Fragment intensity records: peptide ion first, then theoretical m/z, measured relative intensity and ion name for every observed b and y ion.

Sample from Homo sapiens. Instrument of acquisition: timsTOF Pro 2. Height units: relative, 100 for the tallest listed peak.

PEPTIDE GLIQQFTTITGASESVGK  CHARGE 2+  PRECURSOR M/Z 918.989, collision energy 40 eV
204.13 25 y2
284.20 39 b3
303.20 33 y3
390.23 24 y4
412.26 25 b4
540.31 56 b5
606.31 88 y6
677.35 24 y7
687.38 47 b6
734.37 100 y8
788.43 31 b7
835.42 72 y9
889.48 20 b8
948.50 37 y10
1002.56 50 b9
1049.55 36 y11
1103.61 15 b10
1150.59 22 y12
1231.67 21 b12
1297.66 24 y13
1318.70 18 b13
1425.72 15 y14
1447.74 6 b14
1534.77 16 b15
1553.78 36 y15

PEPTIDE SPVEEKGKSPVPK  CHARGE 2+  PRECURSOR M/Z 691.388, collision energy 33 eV
244.17 100 y2
284.16 99 b3
413.20 32 b4
440.29 85 y4
527.32 48 y5
542.25 58 b5
655.41 49 y6
670.34 23 b6
712.44 49 y7
727.36 59 b7
840.53 51 y8
855.46 44 b8
942.49 52 b9
969.57 59 y9
1039.54 27 b10
1098.62 57 y10
1138.61 60 b11

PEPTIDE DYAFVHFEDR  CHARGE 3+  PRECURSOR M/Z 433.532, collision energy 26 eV
290.15 16 y2
352.16 47 y5²⁺
401.70 60 y6²⁺
419.19 7 y3
475.23 51 y7²⁺
510.75 100 y8²⁺
566.26 63 y4
703.32 83 y5
802.38 26 y6